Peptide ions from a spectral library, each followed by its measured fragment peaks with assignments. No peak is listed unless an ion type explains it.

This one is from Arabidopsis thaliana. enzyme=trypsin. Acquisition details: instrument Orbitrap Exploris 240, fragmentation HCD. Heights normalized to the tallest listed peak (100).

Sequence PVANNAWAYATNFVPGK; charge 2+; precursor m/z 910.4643
120.0811 22% imm F
129.1027 8% y1-H2O
136.0761 7% imm Y
147.1135 10% y1
169.1341 27% a2
171.1133 5% internal-VA
197.1292 14% b2
204.1350 14% y2
268.1657 9% b3
283.1778 5% y3-H2O
301.1882 100% y3
371.1674 4% internal-ANNA
382.2085 6% b4
400.2563 7% y4
479.2248 8% b5-NH3
496.2513 4% b5
550.2626 9% b6-NH3
567.2907 8% b6
711.3392 4% y13-NH3(2+)
807.3833 5% b8-NH3
824.4109 8% b8
987.4803 4% b9
996.5167 6% y9
1067.5530 10% y10
1253.6428 7% y11
Confidence in the match: 0.99